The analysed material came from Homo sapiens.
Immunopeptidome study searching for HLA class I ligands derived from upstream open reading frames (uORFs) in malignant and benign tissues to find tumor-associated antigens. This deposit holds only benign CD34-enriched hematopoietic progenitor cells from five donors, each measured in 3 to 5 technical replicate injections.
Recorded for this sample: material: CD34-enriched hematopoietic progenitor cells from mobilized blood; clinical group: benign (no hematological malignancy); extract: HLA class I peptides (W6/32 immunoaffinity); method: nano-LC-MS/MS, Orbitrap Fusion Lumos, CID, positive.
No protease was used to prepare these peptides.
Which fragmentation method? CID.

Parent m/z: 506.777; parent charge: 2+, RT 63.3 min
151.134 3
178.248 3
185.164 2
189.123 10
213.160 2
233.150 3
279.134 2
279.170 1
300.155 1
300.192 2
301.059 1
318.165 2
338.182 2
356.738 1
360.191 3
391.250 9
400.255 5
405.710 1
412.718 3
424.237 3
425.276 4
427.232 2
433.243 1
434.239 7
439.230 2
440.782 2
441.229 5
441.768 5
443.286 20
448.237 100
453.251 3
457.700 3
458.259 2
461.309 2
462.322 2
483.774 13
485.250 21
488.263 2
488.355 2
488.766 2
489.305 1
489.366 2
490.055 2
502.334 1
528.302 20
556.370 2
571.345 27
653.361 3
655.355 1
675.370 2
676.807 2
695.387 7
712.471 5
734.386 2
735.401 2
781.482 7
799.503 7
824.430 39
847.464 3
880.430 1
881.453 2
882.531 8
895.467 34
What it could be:
1) SHLFPLEAV (near certain, 99%)
PTMs: none
Chemical formula: C48H73N11O13
Matched intensity: 55%
Bond coverage: 5 of 8
From protein: Membrane-bound acylglycerophosphatidylinositol O-acyltransferase MBOAT7 (MBOAT7, Q96N66)
Organism: Homo sapiens
Ion assignments: 189.123: y2+; 318.165: y3+; 528.302: y5+; 675.370: y6+; 338.182: b3+; 485.250: b4+; 695.387: b6+; 824.430: b7+; 412.718: b7++; 895.467: b8+; 448.237: b8++; 300.155: y3-H2O+; 439.230: b8-H2O++
Probable second peptide in the scan: KLSEIPLTL, charge 2, m/z 507.32; its peaks: 233.150: y2+; 443.286: y4+; 458.259: b4+; 556.370: y5+; 571.345: b5+; 781.482: b7+; 882.531: b8+